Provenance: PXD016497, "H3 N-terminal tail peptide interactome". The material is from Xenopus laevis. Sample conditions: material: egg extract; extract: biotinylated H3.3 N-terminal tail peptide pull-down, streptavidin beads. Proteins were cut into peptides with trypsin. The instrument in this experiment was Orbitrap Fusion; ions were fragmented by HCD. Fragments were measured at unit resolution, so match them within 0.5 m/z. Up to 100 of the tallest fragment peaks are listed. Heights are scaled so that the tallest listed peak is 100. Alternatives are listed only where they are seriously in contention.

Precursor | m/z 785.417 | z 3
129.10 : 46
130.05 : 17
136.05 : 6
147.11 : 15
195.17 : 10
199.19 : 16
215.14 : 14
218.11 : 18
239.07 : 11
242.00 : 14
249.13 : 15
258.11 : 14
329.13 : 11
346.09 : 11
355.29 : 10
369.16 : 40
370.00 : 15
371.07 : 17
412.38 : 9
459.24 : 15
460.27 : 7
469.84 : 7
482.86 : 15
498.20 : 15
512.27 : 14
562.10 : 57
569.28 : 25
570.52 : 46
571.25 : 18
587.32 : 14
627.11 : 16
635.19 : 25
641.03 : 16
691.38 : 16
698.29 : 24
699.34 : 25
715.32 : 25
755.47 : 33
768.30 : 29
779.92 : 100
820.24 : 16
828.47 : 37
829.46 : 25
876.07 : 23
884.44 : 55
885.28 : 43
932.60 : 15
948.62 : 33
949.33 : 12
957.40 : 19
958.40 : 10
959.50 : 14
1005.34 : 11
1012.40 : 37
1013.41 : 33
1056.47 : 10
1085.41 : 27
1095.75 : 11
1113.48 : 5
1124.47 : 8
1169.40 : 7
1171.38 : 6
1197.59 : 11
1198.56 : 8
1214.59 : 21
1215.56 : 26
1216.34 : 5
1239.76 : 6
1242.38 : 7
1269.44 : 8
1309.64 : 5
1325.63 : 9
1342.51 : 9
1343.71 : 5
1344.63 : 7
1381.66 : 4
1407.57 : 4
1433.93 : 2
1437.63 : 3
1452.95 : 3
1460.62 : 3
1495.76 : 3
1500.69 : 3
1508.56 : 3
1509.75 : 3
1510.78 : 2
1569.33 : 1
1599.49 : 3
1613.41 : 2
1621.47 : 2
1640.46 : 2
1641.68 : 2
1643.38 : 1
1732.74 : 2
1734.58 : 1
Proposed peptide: ILREENEKQEQELQQLQAK
Certainty: 99%
PTMs: none
Calculated monoisotopic mass: 2353.2238 Da
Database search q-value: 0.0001
Residues whose order the peaks leave open: I1-E4, E5-N6, E7-K8
Fragment ions:
129.10  y1-H2O
147.11  y1
199.19  a2
218.11  y2
329.13  y3-NH3
346.09  y3
355.29  a3
459.24  y4
512.27  b4
569.28  y5-H2O
570.52  b9++
587.32  y5
635.19  b10++
698.29  y6-NH3
699.34  b11++
715.32  y6
755.47  b6
820.24  b13++
828.47  y7
829.46  y7 isotope
884.44  b7 or b14++
948.62  b15++
957.40  y8
958.40  y8 isotope
1005.34  b16++
1012.40  b8
1085.41  y9
1095.75  b18-H2O++
1197.59  y10-NH3
1198.56  y10-NH3 isotope
1214.59  y10
1269.44  b10
1325.63  y11-NH3
1342.51  y11
1343.71  y11 isotope
1508.56  b12-H2O
1509.75  b12-H2O isotope